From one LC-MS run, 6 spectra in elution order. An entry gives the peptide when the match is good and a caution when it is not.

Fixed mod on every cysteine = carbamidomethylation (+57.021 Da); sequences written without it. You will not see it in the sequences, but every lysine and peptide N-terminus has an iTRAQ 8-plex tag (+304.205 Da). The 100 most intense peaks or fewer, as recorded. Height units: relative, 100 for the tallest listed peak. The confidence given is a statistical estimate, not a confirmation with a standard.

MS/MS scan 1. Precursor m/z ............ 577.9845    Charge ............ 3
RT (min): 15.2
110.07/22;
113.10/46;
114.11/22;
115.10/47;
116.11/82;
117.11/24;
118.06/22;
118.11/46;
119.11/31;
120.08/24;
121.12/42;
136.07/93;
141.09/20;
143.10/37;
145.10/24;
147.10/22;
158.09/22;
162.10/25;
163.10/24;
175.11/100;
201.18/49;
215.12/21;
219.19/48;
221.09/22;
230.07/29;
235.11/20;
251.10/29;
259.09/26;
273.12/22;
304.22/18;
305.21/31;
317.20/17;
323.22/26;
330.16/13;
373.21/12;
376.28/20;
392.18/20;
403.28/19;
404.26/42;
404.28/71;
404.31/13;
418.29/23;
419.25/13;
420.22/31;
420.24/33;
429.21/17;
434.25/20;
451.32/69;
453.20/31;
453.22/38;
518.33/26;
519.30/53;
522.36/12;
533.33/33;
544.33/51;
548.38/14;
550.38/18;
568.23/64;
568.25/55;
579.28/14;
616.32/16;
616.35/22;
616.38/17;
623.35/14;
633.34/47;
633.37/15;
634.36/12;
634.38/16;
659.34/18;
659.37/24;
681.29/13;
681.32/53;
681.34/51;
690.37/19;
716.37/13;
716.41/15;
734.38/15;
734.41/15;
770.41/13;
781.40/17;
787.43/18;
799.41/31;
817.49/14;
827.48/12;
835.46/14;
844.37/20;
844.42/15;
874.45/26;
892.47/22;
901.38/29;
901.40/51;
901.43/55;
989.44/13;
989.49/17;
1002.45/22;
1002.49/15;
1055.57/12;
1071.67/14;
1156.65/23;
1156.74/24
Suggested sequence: unknown

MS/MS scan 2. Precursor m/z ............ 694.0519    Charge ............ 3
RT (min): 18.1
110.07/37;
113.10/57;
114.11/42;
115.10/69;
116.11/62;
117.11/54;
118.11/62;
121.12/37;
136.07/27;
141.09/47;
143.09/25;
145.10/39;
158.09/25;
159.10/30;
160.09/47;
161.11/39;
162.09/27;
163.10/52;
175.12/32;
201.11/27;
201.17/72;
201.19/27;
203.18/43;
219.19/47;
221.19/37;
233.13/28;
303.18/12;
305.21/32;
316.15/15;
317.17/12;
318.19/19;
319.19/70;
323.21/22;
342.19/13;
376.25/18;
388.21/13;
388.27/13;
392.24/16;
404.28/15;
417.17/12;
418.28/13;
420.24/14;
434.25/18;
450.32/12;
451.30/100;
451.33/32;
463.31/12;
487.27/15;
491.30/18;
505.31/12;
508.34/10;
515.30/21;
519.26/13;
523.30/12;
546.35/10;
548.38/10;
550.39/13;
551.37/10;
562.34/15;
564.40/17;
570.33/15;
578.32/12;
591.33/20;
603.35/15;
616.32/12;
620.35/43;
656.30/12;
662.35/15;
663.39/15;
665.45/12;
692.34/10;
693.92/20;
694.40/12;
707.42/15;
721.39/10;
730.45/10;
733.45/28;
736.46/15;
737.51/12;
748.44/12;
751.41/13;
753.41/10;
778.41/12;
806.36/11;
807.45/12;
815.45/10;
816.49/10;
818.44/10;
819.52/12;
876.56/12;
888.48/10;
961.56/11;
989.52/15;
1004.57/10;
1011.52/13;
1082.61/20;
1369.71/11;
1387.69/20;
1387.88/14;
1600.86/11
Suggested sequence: no confident match

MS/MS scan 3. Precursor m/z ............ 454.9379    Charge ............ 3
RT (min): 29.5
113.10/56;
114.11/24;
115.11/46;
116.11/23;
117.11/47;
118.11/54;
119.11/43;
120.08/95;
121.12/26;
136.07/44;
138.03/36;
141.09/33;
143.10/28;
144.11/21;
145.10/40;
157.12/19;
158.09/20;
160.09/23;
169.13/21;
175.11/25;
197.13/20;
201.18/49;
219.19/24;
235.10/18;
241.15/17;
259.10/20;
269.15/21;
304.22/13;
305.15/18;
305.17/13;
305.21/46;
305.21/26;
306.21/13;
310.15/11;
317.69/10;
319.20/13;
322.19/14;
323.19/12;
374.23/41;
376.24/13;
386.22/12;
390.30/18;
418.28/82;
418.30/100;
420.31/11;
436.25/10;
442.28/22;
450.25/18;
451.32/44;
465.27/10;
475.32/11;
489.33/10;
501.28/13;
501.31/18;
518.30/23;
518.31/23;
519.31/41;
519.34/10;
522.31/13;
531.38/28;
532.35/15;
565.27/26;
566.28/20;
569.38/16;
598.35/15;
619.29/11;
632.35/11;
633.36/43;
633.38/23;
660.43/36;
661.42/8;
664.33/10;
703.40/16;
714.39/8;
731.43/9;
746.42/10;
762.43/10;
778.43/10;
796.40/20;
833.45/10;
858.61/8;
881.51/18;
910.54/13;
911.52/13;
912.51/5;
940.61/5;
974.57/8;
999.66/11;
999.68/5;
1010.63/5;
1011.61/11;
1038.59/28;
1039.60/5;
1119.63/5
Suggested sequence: LIEANPVFR
Probability: 75%
Not ruled out: another sequence or form (25%)
Peak annotations: reporter ion 113.10; reporter ion 114.11; reporter ion 115.11; reporter ion 116.11; reporter ion 117.11; reporter ion 118.11; reporter ion 119.11; reporter ion 121.12; cleaved tag 305.21; y2 322.19; a1 390.30; b1 418.30; y4-NH3 501.28; y4 518.31; b2 531.38; y5 632.35; b3 660.43; y6 703.40

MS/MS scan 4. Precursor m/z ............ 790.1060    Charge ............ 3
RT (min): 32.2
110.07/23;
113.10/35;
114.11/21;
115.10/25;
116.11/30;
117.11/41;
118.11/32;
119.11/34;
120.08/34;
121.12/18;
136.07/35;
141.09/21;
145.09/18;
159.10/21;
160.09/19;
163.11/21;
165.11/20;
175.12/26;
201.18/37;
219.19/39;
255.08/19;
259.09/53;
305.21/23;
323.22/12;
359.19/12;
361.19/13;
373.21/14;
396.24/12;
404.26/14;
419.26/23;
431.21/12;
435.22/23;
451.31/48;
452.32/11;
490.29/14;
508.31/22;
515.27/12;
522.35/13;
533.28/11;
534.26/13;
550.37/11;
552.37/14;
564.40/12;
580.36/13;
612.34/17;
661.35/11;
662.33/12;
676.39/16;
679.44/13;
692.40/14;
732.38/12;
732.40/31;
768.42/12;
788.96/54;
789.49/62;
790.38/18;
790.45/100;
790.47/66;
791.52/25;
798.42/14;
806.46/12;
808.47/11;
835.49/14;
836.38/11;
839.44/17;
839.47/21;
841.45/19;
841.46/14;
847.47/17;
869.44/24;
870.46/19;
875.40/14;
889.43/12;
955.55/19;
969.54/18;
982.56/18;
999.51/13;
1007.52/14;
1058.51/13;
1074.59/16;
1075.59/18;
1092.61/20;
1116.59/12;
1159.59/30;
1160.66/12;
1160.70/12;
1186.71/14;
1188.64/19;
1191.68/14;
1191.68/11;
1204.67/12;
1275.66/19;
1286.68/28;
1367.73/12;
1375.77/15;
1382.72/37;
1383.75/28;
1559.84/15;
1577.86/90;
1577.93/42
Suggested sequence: no confident match

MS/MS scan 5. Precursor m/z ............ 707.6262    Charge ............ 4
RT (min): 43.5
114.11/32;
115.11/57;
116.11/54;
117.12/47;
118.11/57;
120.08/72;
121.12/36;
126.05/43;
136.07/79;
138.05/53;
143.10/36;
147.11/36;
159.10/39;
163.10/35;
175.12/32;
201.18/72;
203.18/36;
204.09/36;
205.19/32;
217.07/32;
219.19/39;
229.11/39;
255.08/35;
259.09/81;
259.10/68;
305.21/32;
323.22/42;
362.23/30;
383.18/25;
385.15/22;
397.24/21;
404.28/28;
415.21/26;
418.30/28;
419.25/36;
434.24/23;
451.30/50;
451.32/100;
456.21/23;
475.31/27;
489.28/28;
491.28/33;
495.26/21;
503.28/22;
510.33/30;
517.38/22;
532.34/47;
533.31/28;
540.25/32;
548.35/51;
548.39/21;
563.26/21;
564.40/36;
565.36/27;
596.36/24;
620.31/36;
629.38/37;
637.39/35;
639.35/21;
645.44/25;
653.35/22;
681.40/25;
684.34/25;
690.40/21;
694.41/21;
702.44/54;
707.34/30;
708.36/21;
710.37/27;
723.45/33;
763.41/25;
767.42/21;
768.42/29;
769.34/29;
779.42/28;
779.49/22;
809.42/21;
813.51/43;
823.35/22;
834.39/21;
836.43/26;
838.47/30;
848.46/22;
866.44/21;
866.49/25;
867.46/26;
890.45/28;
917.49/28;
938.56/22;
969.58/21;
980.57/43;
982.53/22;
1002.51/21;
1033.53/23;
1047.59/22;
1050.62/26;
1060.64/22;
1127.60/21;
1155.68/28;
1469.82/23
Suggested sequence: not identified

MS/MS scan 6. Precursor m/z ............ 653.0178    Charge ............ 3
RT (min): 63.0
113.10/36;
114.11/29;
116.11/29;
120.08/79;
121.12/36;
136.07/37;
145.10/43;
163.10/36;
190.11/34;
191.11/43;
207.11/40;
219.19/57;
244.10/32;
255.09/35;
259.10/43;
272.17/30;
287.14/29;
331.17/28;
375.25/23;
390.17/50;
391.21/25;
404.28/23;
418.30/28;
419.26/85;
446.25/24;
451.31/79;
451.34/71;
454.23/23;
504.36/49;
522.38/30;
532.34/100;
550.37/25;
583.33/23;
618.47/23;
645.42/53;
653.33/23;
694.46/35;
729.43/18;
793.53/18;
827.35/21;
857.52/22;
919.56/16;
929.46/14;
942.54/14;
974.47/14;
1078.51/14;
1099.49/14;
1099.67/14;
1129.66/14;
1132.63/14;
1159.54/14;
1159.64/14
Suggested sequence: no peptide assigned

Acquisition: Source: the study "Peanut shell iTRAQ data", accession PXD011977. The biological material was derived from Arachis hypogaea. Recorded for this sample: run type: fraction series; material: shell; extract: high-pH reversed-phase peptide fraction; itraq channels: mixed treatment conditions. Enzymatic digestion was performed using trypsin. Note that the instrument was TripleTOF 5600.